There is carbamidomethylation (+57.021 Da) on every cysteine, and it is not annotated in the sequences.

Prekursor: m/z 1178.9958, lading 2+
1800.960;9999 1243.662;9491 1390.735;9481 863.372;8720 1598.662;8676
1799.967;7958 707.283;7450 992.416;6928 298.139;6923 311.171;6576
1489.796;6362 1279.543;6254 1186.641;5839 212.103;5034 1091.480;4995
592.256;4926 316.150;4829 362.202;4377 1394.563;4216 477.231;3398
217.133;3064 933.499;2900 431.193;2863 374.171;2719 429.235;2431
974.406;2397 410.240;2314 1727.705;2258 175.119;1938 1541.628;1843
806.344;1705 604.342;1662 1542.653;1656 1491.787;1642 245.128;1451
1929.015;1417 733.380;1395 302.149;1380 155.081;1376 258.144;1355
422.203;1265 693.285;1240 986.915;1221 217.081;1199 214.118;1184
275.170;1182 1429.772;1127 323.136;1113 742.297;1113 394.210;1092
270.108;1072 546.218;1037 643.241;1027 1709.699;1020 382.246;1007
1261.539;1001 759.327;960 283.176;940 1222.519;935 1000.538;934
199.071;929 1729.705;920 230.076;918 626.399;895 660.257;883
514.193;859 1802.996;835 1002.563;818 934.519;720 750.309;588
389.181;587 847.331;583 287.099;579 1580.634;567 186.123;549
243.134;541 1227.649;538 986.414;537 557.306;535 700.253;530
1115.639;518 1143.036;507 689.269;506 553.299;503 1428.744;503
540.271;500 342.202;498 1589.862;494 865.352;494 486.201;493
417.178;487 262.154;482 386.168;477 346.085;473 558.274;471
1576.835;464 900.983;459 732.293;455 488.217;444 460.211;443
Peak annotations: 186.123: a_2; 214.118: b_2; 258.144: y_2-NH3; 270.108: internal DGP; 275.170: y_2; 287.099: internal NDG; 302.149: internal GPF; 346.085: internal DDD; 362.202: y_3; 374.171: internal PFE; 386.168: b_4; 417.178: internal DGPF; 431.193: internal GPFE; 477.231: y_4; 592.256: y_5; 689.269: y_6-H2O; 693.285: internal PFEGFD; 707.283: y_6; 742.297: b_7-NH3; 759.327: b_7; 806.344: y_7; 863.372: y_8; 974.406: y_9-H2O; 986.414: y_18²⁺; 986.915: y_18²⁺ 13C; 992.416: y_9; 1091.480: y_10; 1222.519: y_11; 1261.539: y_12-H2O; 1279.543: y_12; 1394.563: y_13; 1541.628: y_14; 1580.634: y_15-H2O; 1598.662: y_15; 1709.699: y_16-H2O; 1727.705: y_16
Proposed peptides:
1. VNDGPFEGFDGMVEGVDDDSQK	99%
Modified residues: none; Calculated monoisotopic mass: 2355.9801 Da; Precursor mass error: -1.3 ppm; Cleavages seen: 17 of 21; Order not shown by the fragments: V1-N2, D3-G4, P5-F6, Q21-K22
Likely interfering peptide: DTVIEPNVVFGPGVTVESGATIR (2+), giving 175.119: y_1; 217.081: b_2; 316.150: b_3; 429.235: b_4; 558.274: b_5; 604.342: y_6; 733.380: y_7; 933.499: y_9; 1186.641: y_12; 1243.662: y_13; 1390.735: y_14; 1489.796: y_15; 1799.967: y_18

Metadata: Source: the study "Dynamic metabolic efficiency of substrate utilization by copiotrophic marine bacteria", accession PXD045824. Organisms in this study: Alteromonas macleodii and Ruegeria pomeroyi DSS-3. Experimental condition: strain: DSS-3; material: cells; medium: acetate. Digested with trypsin. Acquired on Orbitrap Fusion.